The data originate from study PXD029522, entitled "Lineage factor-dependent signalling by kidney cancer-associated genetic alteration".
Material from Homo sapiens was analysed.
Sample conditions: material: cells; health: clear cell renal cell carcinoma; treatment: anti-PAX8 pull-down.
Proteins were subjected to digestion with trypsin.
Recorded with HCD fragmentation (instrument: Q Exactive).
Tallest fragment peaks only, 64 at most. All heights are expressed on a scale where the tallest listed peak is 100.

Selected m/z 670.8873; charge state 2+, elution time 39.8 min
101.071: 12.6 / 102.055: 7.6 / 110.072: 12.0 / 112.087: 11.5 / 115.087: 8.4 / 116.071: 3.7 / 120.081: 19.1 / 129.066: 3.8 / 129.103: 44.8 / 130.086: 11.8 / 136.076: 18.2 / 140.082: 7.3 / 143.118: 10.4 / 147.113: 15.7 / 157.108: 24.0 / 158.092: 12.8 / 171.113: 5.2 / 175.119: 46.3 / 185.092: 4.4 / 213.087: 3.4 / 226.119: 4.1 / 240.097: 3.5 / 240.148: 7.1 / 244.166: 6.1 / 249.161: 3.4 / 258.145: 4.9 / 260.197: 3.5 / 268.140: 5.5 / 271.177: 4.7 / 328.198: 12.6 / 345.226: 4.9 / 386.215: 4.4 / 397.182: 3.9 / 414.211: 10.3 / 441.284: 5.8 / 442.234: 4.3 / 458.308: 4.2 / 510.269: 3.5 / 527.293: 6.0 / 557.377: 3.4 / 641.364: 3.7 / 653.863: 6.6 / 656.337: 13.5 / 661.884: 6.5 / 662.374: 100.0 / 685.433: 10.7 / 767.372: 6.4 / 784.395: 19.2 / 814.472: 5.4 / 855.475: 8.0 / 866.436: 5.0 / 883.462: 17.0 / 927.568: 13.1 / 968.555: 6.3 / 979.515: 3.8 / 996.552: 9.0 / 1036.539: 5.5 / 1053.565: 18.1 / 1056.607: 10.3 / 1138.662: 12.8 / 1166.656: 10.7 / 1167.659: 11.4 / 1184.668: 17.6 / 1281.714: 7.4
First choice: RQELEQVLGIR
P(correct): 0.99
Molecular formula: C57H101N19O18 | Theoretical neutral mass: 1339.7572 Da | Error: +2.1 ppm | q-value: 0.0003 | Measured neutral mass: 1339.760 Da
Identified fragments:
101.071: 12.6 (immonium Q) / 102.055: 7.6 (immonium E) / 110.072: 12.0 (?) / 112.087: 11.5 (immonium R-NH3) / 115.087: 8.4 (?) / 116.071: 3.7 (?) / 120.081: 19.1 (?) / 129.066: 3.8 (?) / 129.103: 44.8 (?) / 130.086: 11.8 (?) / 136.076: 18.2 (?) / 140.082: 7.3 (?) / 143.118: 10.4 (LG-CO internal) / 147.113: 15.7 (?) / 157.108: 24.0 (y1-H2O) / 158.092: 12.8 (y1-NH3) / 171.113: 5.2 (LG internal) / 175.119: 46.3 (y1) / 185.092: 4.4 (?) / 213.087: 3.4 (?) / 226.119: 4.1 (?) / 240.097: 3.5 (?) / 240.148: 7.1 (?) / 244.166: 6.1 (?) / 249.161: 3.4 (?) / 258.145: 4.9 (?) / 260.197: 3.5 (?) / 268.140: 5.5 (b2-NH3) / 271.177: 4.7 (y2-NH3) / 328.198: 12.6 (y3-NH3) / 345.226: 4.9 (y3) / 386.215: 4.4 (a3) / 397.182: 3.9 (b3-NH3) / 414.211: 10.3 (b3) / 441.284: 5.8 (y4-NH3) / 442.234: 4.3 (b7²⁺) / 458.308: 4.2 (y4) / 510.269: 3.5 (b4-NH3) / 527.293: 6.0 (b4) / 557.377: 3.4 (y5) / 641.364: 3.7 (?) / 653.863: 6.6 (?) / 656.337: 13.5 (b5) / 661.884: 6.5 (prec-H2O²⁺) / 662.374: 100.0 (prec-NH3²⁺) / 685.433: 10.7 (y6) / 767.372: 6.4 (b6-NH3) / 784.395: 19.2 (b6) / 814.472: 5.4 (y7) / 855.475: 8.0 (a7) / 866.436: 5.0 (b7-NH3) / 883.462: 17.0 (b7) / 927.568: 13.1 (y8) / 968.555: 6.3 (a8) / 979.515: 3.8 (b8-NH3) / 996.552: 9.0 (b8) / 1036.539: 5.5 (b9-NH3) / 1053.565: 18.1 (b9) / 1056.607: 10.3 (y9) / 1138.662: 12.8 (a10) / 1166.656: 10.7 (b10) / 1167.659: 11.4 (b10+i) / 1184.668: 17.6 (y10) / 1281.714: 7.4 (?)